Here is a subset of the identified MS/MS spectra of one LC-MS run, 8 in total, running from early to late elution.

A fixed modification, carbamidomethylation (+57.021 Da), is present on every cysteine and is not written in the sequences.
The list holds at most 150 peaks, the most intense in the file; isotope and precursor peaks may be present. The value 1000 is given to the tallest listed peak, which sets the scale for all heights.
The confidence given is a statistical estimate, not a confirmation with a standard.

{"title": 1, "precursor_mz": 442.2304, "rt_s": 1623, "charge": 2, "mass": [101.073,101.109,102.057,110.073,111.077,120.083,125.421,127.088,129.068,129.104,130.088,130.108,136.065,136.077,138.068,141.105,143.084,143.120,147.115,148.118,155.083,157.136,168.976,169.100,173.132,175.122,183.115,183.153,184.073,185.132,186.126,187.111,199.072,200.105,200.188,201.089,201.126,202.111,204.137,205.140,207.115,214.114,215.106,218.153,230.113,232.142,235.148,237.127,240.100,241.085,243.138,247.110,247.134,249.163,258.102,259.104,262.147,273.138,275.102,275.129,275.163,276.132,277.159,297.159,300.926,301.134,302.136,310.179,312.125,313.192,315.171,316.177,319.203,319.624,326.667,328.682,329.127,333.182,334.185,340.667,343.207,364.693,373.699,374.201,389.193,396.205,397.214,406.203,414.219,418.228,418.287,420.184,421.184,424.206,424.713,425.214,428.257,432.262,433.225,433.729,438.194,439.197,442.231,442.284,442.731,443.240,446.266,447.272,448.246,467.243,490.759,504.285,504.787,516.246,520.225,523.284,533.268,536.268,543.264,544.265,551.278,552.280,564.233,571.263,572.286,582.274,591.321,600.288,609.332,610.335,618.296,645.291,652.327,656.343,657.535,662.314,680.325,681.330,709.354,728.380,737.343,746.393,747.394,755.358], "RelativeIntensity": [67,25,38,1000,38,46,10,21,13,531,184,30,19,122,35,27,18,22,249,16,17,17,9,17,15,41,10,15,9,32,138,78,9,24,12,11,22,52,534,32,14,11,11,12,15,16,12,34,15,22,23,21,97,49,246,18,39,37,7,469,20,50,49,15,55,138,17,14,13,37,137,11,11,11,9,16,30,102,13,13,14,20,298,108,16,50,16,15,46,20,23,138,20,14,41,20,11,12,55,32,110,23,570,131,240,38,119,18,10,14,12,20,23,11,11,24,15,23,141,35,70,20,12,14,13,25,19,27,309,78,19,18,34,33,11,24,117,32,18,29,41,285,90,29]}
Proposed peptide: HHYLEGK [0.99]
Peptide ends: one end was not made by the enzyme
Peak annotations: 147.12: y1 +K, 204.14: y2 +G, 333.18: y3 +E, 446.27: y4 +L, 609.33: y5 +Y, 746.39: y6 +H, 373.70: y6++, 275.13: b2 +HH, 438.19: b3 +Y, 551.28: b4 +L, 680.33: b5 +E, 340.67: b5++, 737.34: b6 +G, 129.10: y1-H2O, 130.09: y1-NH3, 186.13: y2-H2O, 187.11: y2-NH3, 315.17: y3-H2O, 428.26: y4-H2O, 591.32: y5-H2O, 728.38: y6-H2O, 364.69: y6-H2O++, 420.18: b3-H2O, 533.27: b4-H2O, 662.31: b5-H2O, 247.13: a2, 523.28: a4, 652.33: a5, 709.35: a6, 433.23: parent-H2O++, 442.23: parent++, 243.14: int. LE, 249.16: int. YL-CO, 273.14: int. HY-CO, 277.16: int. YL, 301.13: int. HY, 406.20: int. YLE, 414.22: int. HYL, 543.26: int. HYLE, 101.11: K immonium, 102.06: E immonium, 110.07: H immonium, 136.08: Y immonium, 111.08: H immonium M+1, 130.11: y1-H2O M+1, 148.12: y1 M+1, 205.14: y2 M+1, 276.13: b2 M+1, 302.14: int. HY M+1, 316.18: y3-H2O M+1, 334.19: y3 M+1, 374.20: y6++ M+1, 421.18: b3-H2O M+1, 433.73: parent-H2O++ M+1, 439.20: b3 M+1, 442.73: parent++ M+1, 447.27: y4 M+1, 544.27: int. HYLE M+1, 552.28: b4 M+1, 610.34: y5 M+1, 681.33: b5 M+1, 747.39: y6 M+1

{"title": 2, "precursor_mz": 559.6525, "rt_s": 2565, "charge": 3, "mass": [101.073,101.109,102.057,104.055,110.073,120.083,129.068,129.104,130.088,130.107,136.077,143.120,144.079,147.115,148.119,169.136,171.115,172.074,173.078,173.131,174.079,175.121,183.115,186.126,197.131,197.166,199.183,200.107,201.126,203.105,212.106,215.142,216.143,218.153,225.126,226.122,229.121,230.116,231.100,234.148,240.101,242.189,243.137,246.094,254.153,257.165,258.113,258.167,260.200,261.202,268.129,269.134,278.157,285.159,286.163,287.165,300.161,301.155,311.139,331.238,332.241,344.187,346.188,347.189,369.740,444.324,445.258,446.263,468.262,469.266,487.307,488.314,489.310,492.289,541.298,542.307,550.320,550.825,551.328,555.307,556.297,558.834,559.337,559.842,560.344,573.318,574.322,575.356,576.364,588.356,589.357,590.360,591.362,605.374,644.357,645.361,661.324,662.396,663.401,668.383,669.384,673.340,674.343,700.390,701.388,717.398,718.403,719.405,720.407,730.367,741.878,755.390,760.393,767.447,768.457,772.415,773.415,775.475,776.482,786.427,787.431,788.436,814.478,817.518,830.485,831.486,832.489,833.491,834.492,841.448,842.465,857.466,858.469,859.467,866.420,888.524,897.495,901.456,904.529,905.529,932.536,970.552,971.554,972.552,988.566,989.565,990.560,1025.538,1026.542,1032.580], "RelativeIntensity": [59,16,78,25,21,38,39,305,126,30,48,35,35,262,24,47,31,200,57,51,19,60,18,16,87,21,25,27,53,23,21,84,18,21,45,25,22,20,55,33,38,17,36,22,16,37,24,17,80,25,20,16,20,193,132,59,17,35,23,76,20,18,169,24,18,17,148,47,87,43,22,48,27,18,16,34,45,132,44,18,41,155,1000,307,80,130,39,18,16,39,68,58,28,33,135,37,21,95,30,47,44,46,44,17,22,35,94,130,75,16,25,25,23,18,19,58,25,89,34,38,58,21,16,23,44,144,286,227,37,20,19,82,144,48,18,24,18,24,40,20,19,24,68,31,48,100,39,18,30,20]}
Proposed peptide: KSLYLGIEQAQVGNR picked at isotope +1 [0.99]
Peak annotations: 175.12: y1 +R, 346.19: y3 +GN, 445.26: y4 +V, 573.32: y5 +Q, 644.36: y6 +A, 772.42: y7 +Q, 901.46: y8 +E, 492.29: b4, 605.37: b5 +L, 662.40: b6 +G, 775.48: b7 +I, 904.53: b8 +E, 1032.58: b9 +Q, 556.30: y5-NH3, 755.39: y7-NH3, 101.11: a1, 101.07: Q immonium, 102.06: E immonium, 136.08: Y immonium, 347.19: y3 M+1, 446.26: y4 M+1, 574.32: y5 M+1, 645.36: y6 M+1, 663.40: b6 M+1, 773.42: y7 M+1, 776.48: b7 M+1, 905.53: b8 M+1

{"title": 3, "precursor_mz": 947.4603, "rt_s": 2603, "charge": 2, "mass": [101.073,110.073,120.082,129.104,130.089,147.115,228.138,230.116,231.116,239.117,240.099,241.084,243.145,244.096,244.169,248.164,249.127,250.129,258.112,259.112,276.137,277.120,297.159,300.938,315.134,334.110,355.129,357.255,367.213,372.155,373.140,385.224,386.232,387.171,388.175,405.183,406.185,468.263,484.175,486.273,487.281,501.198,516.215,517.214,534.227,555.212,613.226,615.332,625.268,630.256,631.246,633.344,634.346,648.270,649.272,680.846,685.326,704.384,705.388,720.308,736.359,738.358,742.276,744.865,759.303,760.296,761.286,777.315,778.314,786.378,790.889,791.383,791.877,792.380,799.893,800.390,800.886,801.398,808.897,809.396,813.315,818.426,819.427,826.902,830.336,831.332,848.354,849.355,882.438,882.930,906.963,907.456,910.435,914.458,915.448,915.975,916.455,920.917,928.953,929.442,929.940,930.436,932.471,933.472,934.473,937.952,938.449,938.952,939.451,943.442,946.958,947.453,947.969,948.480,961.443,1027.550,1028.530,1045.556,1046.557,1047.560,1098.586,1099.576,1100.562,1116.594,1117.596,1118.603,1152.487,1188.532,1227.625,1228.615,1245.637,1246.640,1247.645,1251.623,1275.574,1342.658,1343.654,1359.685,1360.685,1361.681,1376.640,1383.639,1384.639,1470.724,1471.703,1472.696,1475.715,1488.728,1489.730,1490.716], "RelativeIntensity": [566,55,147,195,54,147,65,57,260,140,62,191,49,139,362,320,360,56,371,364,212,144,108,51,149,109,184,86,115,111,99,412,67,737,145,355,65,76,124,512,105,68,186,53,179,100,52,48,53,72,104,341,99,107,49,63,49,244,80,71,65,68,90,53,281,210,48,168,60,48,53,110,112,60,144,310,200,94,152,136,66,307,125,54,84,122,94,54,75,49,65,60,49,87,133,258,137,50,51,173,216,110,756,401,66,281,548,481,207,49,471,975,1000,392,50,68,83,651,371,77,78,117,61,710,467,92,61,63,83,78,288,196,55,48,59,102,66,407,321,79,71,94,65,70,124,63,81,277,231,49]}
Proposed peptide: EFQENEALNNAFTHTK picked at isotope +1 [0.99]
Peak annotations: 147.12: y1 +K, 248.16: y2 +T, 385.22: y3 +H, 486.27: y4 +T, 633.34: y5 +F, 704.38: y6 +A, 818.43: y7 +N, 932.47: y8 +N, 1045.56: y9 +L, 1116.59: y10 +A, 1245.64: y11 +E, 1359.69: y12 +N, 1488.73: y13 +E, 744.87: y13++, 808.90: y14++ +Q, 882.44: y15++ +F, 277.12: b2 +EF, 405.18: b3 +Q, 534.23: b4 +E, 648.27: b5 +N, 777.32: b6 +E, 848.35: b7 +A, 961.44: b8 +L, 129.10: y1-H2O, 130.09: y1-NH3, 367.21: y3-H2O, 468.26: y4-H2O, 615.33: y5-H2O, 914.46: y8-H2O, 915.45: y8-NH3, 1027.55: y9-H2O, 1028.53: y9-NH3, 1098.59: y10-H2O, 1099.58: y10-NH3, 1227.63: y11-H2O, 1342.66: y12-NH3, 1470.72: y13-H2O, 1471.70: y13-NH3, 736.36: y13-NH3++, 799.89: y14-H2O++, 800.39: y14-NH3++, 387.17: b3-H2O, 516.22: b4-H2O, 630.26: b5-H2O, 631.25: b5-NH3, 759.30: b6-H2O, 830.34: b7-H2O, 831.33: b7-NH3, 249.13: a2, 937.95: parent-H2O++, 938.45: parent-NH3++, 946.96: parent++, 228.14: int. LN, 230.12: int. QE-CO, 239.12: int. TH, 240.10: int. QE-H2O, 244.10: int. EN, 258.11: int. QE, 276.14: int. FQ, 315.13: int. NEA, 355.13: int. ENE-H2O, 372.16: int. QEN, 373.14: int. ENE, 501.20: int. QENE, 101.07: Q immonium, 110.07: H immonium, 120.08: F immonium, 250.13: a2 M+1, 386.23: y3 M+1, 388.18: b3-H2O M+1, 406.19: b3 M+1, 487.28: y4 M+1, 517.21: b4-H2O M+1, 634.35: y5 M+1, 649.27: b5 M+1, 705.39: y6 M+1, 778.31: b6 M+1, 800.89: y14-NH3++ M+1, 809.40: y14++ M+1, 819.43: y7 M+1, 849.36: b7 M+1, 916.46: y8-NH3 M+1, 933.47: y8 M+1, 934.47: y8 M+2, 938.95: parent-NH3++ M+1, 939.45: parent-NH3++ M+2, 947.45: parent++ M+1, 1046.56: y9 M+1, 1047.56: y9 M+2, 1117.60: y10 M+1, 1118.60: y10 M+2, 1246.64: y11 M+1, 1247.65: y11 M+2, 1343.65: y12-NH3 M+1, 1360.69: y12 M+1, 1361.68: y12 M+2, 1472.70: y13-NH3 M+1, 1489.73: y13 M+1

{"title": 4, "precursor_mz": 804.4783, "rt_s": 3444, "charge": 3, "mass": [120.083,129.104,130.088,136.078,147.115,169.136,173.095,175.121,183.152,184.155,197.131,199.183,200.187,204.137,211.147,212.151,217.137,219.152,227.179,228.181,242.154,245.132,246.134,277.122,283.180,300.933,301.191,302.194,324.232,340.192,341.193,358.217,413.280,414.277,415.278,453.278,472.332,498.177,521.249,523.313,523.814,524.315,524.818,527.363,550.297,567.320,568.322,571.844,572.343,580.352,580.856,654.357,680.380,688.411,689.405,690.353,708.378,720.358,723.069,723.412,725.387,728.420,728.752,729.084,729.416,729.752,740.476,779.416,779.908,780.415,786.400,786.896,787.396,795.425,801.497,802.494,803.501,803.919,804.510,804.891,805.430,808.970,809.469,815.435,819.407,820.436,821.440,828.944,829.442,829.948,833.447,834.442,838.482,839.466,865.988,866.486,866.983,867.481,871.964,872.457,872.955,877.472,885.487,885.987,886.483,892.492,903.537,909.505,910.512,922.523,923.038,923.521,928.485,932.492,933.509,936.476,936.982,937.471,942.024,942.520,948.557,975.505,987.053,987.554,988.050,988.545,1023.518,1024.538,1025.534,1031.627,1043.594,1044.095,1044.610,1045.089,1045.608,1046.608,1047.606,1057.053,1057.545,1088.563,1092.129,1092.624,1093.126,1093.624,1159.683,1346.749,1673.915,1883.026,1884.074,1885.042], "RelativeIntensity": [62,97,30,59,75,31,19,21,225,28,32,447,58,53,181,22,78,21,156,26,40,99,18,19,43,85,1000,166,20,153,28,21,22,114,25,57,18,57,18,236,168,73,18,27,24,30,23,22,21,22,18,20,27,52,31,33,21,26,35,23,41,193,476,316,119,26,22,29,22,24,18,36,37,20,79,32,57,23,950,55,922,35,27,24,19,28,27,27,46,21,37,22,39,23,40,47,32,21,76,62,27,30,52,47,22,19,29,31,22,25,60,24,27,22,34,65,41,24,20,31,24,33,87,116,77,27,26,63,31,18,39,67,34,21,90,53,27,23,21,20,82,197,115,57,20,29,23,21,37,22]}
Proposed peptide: IIPLELNSALADQKYNVIIPGK picked at isotope +2 [0.99]
Peak annotations: 147.12: y1 +K, 204.14: y2 +G, 301.19: y3 +P, 414.28: y4 +I, 527.36: y5 +I, 740.48: y7 +NV, 903.54: y8 +Y, 1031.63: y9 +K, 580.35: y10++ +Q, 808.97: y15++, 865.99: y16++ +N, 922.52: y17++ +L, 987.05: y18++ +E, 1043.59: y19++ +L, 1092.13: y20++ +P, 728.42: y20+++, 227.18: b2 +II, 324.23: b3 +P, 892.49: b16++, 942.02: b17++ +V, 129.10: y1-H2O, 130.09: y1-NH3, 283.18: y3-H2O, 571.84: y10-NH3++, 933.51: b17-NH3++, 199.18: a2, 340.19: int. PLE, 453.28: int. IPLE, 567.32: int. PLELN, 654.36: int. PLELNS, 136.08: Y immonium, 200.19: a2 M+1, 228.18: b2 M+1, 302.19: y3 M+1, 341.19: int. PLE M+1, 415.28: y4 M+1, 568.32: int. PLELN M+1, 572.34: y10-NH3++ M+1, 580.86: y10++ M+1, 728.75: y20+++ M+1, 729.08: y20+++ M+2, 729.42: y20+++ M+3, 809.47: y15++ M+1, 866.49: y16++ M+1, 866.98: y16++ M+2, 867.48: y16++ M+3, 942.52: b17++ M+1, 987.55: y18++ M+1, 988.05: y18++ M+2, 988.55: y18++ M+3, 1044.10: y19++ M+1, 1092.62: y20++ M+1, 1093.13: y20++ M+2, 1093.62: y20++ M+3

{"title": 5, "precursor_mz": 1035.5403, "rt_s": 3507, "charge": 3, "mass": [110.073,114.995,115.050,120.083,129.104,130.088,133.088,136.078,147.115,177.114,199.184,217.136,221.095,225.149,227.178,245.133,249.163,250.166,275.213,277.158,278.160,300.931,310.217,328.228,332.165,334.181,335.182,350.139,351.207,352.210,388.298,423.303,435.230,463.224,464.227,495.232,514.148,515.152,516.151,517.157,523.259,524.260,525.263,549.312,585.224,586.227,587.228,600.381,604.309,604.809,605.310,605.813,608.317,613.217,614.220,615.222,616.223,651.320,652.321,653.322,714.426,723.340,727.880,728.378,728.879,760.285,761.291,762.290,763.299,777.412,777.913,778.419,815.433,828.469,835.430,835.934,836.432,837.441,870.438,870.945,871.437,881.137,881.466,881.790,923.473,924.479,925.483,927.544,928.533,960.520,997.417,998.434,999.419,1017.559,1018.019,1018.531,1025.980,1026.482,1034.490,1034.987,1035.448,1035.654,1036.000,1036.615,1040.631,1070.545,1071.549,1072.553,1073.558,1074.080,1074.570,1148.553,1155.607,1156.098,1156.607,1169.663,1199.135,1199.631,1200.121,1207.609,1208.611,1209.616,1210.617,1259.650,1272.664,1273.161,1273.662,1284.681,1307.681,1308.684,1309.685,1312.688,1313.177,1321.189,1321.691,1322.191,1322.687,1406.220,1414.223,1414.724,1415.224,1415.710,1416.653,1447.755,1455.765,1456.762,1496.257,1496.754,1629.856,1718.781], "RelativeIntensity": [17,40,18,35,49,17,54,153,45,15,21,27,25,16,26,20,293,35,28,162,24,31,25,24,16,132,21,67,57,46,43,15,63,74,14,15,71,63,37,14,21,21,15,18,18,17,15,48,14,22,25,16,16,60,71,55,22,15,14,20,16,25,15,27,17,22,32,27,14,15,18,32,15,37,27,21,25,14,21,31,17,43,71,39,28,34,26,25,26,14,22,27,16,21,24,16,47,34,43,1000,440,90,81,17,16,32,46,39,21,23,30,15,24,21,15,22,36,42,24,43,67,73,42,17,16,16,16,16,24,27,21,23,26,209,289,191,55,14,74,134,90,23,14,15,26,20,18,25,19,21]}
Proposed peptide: IYGEPFSYIDITEKYDELVNNPDIKK picked at isotope +1 [0.99]
Peak annotations: 147.12: y1 +K, 275.21: y2 +K, 388.30: y3 +I, 600.38: y5 +PD, 714.43: y6 +N, 828.47: y7 +N, 927.54: y8 +V, 1040.63: y9 +L, 1169.66: y10 +E, 1447.76: y12 +YD, 1074.08: y18++, 1155.61: y19++ +Y, 1199.14: y20++ +S, 1272.66: y21++ +F, 1321.19: y22++ +P, 1414.22: y24++ +GE, 277.16: b2 +IY, 334.18: b3 +G, 463.22: b4 +E, 1070.55: b9, 129.10: y1-H2O, 130.09: y1-NH3, 1312.69: y22-NH3++, 249.16: a2, 435.23: a4, 217.14: int. PF-CO, 221.10: int. YG, 245.13: int. PF, 332.17: int. PFS, 350.14: int. YGE, 495.23: int. PFSY, 608.32: int. PFSYI, 723.34: int. PFSYID, 120.08: F immonium, 136.08: Y immonium, 250.17: a2 M+1, 278.16: b2 M+1, 335.18: b3 M+1, 464.23: b4 M+1, 1071.55: b9 M+1, 1072.55: b9 M+2, 1073.56: b9 M+3, 1199.63: y20++ M+1, 1273.16: y21++ M+1, 1273.66: y21++ M+2, 1321.69: y22++ M+1, 1322.19: y22++ M+2, 1322.69: y22++ M+3, 1414.72: y24++ M+1, 1415.22: y24++ M+2

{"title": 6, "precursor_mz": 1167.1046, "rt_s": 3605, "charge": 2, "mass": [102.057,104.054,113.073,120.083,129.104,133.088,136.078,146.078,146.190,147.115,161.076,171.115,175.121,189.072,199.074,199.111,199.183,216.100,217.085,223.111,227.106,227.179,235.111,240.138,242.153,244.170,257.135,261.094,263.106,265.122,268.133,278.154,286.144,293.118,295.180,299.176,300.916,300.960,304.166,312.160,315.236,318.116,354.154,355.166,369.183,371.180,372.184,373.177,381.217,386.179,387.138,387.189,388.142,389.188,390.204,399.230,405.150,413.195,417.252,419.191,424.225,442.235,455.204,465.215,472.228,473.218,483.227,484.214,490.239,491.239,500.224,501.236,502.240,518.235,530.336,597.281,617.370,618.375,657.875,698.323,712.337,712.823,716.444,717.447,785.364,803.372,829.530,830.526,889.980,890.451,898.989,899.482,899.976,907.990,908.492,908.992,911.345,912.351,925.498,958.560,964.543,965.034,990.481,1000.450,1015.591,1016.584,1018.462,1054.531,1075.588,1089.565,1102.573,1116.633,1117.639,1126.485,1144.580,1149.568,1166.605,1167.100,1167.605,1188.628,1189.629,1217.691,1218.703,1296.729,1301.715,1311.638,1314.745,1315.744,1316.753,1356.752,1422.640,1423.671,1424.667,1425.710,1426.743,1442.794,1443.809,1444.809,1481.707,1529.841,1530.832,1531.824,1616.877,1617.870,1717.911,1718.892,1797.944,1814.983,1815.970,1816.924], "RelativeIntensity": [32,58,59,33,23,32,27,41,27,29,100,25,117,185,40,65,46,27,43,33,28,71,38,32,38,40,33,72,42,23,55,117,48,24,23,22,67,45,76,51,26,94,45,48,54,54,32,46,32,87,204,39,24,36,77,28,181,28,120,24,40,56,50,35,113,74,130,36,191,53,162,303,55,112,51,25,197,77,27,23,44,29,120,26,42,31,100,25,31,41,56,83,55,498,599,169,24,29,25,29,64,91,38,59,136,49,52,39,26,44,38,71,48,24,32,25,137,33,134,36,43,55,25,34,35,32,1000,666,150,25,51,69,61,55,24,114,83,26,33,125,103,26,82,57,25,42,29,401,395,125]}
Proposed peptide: GMESLPTSSQPTTGEIVSLLER picked at isotope +1 [0.99]
Peak annotations: 175.12: y1 +R, 304.17: y2 +E, 417.25: y3 +L, 530.34: y4 +L, 617.37: y5 +S, 716.44: y6 +V, 829.53: y7 +I, 1015.59: y9 +GE, 1116.63: y10 +T, 1217.69: y11 +T, 1314.75: y12 +P, 657.88: y12++, 1442.79: y13 +Q, 1529.84: y14 +S, 1616.88: y15 +S, 1717.91: y16 +T, 1814.98: y17 +P, 907.99: y17++, 189.07: b2 +GM, 318.12: b3 +E, 405.15: b4 +S, 518.24: b5 +L, 803.37: b8 +PTS, 1018.46: b10 +SQ, 1296.73: y12-H2O, 1797.94: y17-NH3, 898.99: y17-H2O++, 899.48: y17-NH3++, 387.14: b4-H2O, 500.22: b5-H2O, 597.28: b6-H2O, 698.32: b7-H2O, 785.36: b8-H2O, 1000.45: b10-H2O, 161.08: a2, 490.24: a5, 1166.61: parent++, 171.12: int. PT-CO, 199.07: int. ES-H2O, 199.11: int. PT, 199.18: int. LL-CO, 216.10: int. SQ, 217.09: int. ES, 227.18: int. LL, 261.09: int. ME, 268.13: int. PTS-H2O, 286.14: int. PTS, 373.18: int. PTSS, 399.23: int. SLPT, 501.24: int. PTSSQ, 102.06: E immonium, 104.05: M immonium, 388.14: b4-H2O M+1, 491.24: a5 M+1, 502.24: int. PTSSQ M+1, 618.38: y5 M+1, 717.45: y6 M+1, 830.53: y7 M+1, 899.98: y17-NH3++ M+1, 908.49: y17++ M+1, 908.99: y17++ M+2, 1117.64: y10 M+1, 1167.10: parent++ M+1, 1218.70: y11 M+1, 1315.74: y12 M+1, 1316.75: y12 M+2, 1443.81: y13 M+1, 1444.81: y13 M+2, 1530.83: y14 M+1, 1531.82: y14 M+2, 1617.87: y15 M+1

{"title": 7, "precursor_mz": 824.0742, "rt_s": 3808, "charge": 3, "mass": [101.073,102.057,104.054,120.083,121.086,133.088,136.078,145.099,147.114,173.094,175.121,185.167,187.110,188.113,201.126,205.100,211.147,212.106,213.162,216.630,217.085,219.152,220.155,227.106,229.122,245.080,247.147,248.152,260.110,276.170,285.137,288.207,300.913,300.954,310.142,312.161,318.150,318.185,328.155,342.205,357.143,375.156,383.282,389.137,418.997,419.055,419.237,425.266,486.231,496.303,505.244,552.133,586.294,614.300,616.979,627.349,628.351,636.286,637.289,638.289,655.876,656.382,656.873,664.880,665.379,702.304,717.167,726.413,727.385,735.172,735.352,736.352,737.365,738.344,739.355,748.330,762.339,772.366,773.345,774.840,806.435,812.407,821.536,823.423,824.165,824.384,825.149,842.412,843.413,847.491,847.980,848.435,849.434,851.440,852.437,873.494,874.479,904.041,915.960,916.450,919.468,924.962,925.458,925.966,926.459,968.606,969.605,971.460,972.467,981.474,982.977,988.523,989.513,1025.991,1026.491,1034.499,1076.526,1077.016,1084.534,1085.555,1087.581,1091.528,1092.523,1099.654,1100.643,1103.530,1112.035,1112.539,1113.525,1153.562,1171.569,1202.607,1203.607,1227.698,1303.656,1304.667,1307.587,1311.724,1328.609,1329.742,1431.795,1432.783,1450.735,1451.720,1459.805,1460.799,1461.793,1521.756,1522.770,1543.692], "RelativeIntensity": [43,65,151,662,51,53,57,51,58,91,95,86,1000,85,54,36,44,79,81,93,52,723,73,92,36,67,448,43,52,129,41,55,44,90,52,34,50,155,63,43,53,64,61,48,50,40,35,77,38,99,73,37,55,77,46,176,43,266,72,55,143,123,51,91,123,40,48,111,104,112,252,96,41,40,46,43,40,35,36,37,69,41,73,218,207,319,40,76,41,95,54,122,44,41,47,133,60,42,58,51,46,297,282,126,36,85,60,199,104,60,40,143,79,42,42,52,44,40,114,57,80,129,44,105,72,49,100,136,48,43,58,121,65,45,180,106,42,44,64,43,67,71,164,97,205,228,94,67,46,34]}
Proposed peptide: FVATSDPETAFTDVDFVMAHIR picked at isotope +1 [0.99]
Peak annotations: 175.12: y1 +R, 288.21: y2 +I, 425.27: y3 +H, 496.30: y4 +A, 627.35: y5 +M, 726.41: y6 +V, 873.49: y7 +F, 988.52: y8 +D, 1087.58: y9 +V, 1202.61: y10 +D, 1303.66: y11 +T, 1450.74: y12 +F, 1521.76: y13 +A, 924.96: y16++ +PET, 1025.99: y18++ +SD, 1076.53: y19++ +T, 1112.04: y20++ +A, 247.15: b2 +FV, 318.19: b3 +A, 419.24: b4 +T, 1091.53: b20++, 915.96: y16-H2O++, 916.45: y16-NH3++, 1103.53: y20-NH3++, 219.15: a2, 310.14: int. PET-H2O, 328.16: int. PET, 375.16: int. ATSD, 102.06: E immonium, 104.05: M immonium, 120.08: F immonium, 121.09: F immonium M+1, 220.16: a2 M+1, 248.15: b2 M+1, 628.35: y5 M+1, 925.46: y16++ M+1, 925.97: y16++ M+2, 1026.49: y18++ M+1, 1112.54: y20++ M+1, 1203.61: y10 M+1, 1304.67: y11 M+1, 1522.77: y13 M+1

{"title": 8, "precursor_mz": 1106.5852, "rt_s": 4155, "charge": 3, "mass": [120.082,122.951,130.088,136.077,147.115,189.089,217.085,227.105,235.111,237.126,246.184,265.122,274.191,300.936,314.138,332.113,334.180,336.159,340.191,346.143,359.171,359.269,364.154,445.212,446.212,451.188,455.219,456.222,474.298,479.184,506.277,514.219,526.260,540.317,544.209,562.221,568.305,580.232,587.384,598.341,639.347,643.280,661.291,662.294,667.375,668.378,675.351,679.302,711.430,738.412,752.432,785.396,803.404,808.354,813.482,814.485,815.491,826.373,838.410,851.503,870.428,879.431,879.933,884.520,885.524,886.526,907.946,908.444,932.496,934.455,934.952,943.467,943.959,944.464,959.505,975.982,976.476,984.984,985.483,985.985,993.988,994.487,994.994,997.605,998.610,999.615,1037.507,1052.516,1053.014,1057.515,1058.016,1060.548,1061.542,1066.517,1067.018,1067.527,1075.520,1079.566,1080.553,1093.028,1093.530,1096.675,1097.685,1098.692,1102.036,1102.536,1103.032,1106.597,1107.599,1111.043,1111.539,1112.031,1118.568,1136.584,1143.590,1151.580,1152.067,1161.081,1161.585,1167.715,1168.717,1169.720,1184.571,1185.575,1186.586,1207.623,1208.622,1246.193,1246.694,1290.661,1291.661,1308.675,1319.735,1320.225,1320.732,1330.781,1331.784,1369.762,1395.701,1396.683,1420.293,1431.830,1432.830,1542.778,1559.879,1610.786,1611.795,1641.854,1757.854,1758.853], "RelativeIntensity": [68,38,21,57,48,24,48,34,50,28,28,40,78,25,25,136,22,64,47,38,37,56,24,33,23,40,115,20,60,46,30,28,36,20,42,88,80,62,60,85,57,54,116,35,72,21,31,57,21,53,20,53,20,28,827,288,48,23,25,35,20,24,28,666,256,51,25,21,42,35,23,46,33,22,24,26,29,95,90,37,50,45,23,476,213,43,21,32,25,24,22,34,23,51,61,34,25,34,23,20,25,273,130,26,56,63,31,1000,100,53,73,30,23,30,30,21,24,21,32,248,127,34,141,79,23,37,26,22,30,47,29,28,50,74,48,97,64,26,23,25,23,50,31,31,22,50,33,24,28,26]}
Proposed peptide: SEDFTVFTTRPDTLFGATYAVLAPELDLVK picked at isotope +1 [0.99]
Peak annotations: 147.12: y1 +K, 246.18: y2 +V, 359.27: y3 +L, 474.30: y4 +D, 587.38: y5 +L, 813.48: y7 +PE, 884.52: y8 +A, 997.61: y9 +L, 1096.68: y10 +V, 1167.72: y11 +A, 1330.78: y12 +Y, 1431.83: y13 +T, 1559.88: y15 +GA, 1246.19: y23++, 1319.74: y24++ +F, 217.09: b2 +SE, 332.11: b3 +D, 479.18: b4 +F, 580.23: b5 +T, 679.30: b6 +V, 826.37: b7 +F, 1184.57: b10 +TTR, 1610.79: b14, 1757.85: b15 +F, 879.43: b15++, 907.95: b16++ +G, 943.47: b17++ +A, 993.99: b18++ +T, 1075.52: b19++ +Y, 1111.04: b20++ +A, 130.09: y1-NH3, 562.22: b5-H2O, 661.29: b6-H2O, 808.35: b7-H2O, 870.43: b15-H2O++, 934.46: b17-H2O++, 984.98: b18-H2O++, 1066.52: b19-H2O++, 1102.04: b20-H2O++, 1151.58: b21-H2O++, 1152.07: b21-NH3++, 189.09: a2, 451.19: a4, 227.11: int. PE, 235.11: int. YA, 237.13: int. TY-CO, 265.12: int. TY, 314.14: int. PDT, 334.18: int. YAV, 336.16: int. ATY, 340.19: int. PEL, 346.14: int. DFT-H2O, 364.15: int. DFT, 455.22: int. PELD, 506.28: int. FTTR, 568.31: int. PELDL, 667.38: int. PELDLV, 120.08: F immonium, 136.08: Y immonium, 456.22: int. PELD M+1, 662.29: b6-H2O M+1, 668.38: int. PELDLV M+1, 814.49: y7 M+1, 815.49: y7 M+2, 879.93: b15++ M+1, 885.52: y8 M+1, 886.53: y8 M+2, 908.44: b16++ M+1, 934.95: b17-H2O++ M+1, 985.48: b18-H2O++ M+1, 985.99: b18-H2O++ M+2, 994.49: b18++ M+1, 994.99: b18++ M+2, 998.61: y9 M+1, 999.62: y9 M+2, 1067.02: b19-H2O++ M+1, 1067.53: b19-H2O++ M+2, 1097.69: y10 M+1, 1098.69: y10 M+2, 1102.54: b20-H2O++ M+1, 1103.03: b20-H2O++ M+2, 1111.54: b20++ M+1, 1168.72: y11 M+1, 1169.72: y11 M+2, 1185.58: b10 M+1, 1186.59: b10 M+2, 1246.69: y23++ M+1, 1331.78: y12 M+1, 1432.83: y13 M+1, 1611.80: b14 M+1, 1758.85: b15 M+1

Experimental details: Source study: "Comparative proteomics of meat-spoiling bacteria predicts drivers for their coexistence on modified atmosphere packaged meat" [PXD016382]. Experimental condition: material: bacterial cells; medium: meat simulation medium; time: exponential growth phase. Enzyme: trypsin. Measured on Q Exactive HF-X (HCD).